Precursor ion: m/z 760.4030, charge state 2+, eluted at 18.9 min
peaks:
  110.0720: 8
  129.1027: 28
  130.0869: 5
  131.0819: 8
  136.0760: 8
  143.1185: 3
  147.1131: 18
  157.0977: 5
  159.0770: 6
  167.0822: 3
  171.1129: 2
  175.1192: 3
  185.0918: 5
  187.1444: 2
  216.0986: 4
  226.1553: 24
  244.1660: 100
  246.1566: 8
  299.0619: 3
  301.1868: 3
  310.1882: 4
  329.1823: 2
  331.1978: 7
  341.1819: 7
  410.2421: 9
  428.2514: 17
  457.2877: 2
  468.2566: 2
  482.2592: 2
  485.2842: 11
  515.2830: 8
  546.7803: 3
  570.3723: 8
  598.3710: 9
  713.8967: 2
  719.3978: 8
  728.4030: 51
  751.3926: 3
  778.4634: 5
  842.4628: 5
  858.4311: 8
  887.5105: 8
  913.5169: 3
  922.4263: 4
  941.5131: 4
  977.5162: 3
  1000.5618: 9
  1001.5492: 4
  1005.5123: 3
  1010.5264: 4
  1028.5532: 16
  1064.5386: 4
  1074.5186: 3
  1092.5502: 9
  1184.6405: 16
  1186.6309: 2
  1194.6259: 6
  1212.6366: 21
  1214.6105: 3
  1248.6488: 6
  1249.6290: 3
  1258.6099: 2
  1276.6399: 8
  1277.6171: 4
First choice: SAGIRIPM[Oxidation]YSPSPK [very high, 99%]
Formula: C67H110N18O20S
Calculated mass: 1518.7864 Da
Error: +3.3 ppm
Intensity explained: 76%
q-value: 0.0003
Protein match: Glutamine synthetase (glnA, A0A0K2G9R8)
Residues: 339-352
Organism: Nitrospira moscoviensis
Peak assignments: 129.10 -> y1-H2O | 130.09 -> y1-NH3 | 131.08 -> a2 | 136.08 -> imm(Y) | 143.12 -> internal-GI-CO | 147.11 -> y1 | 157.10 -> internal-SP-CO | 159.08 -> b2 | 167.08 -> internal-SP-H2O | 171.11 -> internal-GI | 185.09 -> internal-SP | 216.10 -> b3 | 226.16 -> y2-H2O | 244.17 -> y2 | 301.19 -> a4 | 329.18 -> b4 | 331.20 -> y3 | 410.24 -> y4-H2O | 428.25 -> y4 | 457.29 -> a5 | 468.26 -> b5-NH3 | 485.28 -> b5 | 515.28 -> y5 | 546.78 -> b10++ | 570.37 -> a6 | 598.37 -> b6 | 728.40 -> precursor-CH4SO++ | 751.39 -> precursor-H2O++ | 778.46 -> b8-CH4SO | 842.46 -> b8 | 1005.51 -> b9 | 1028.55 -> b10-CH4SO | 1092.55 -> b10 | 1212.64 -> b12-CH4SO | 1248.65 -> a12 | 1276.64 -> b12

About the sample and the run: organism=Nitrospira moscoviensis. Protein digestion was performed with trypsin. For these measurements the instrument was Q Exactive.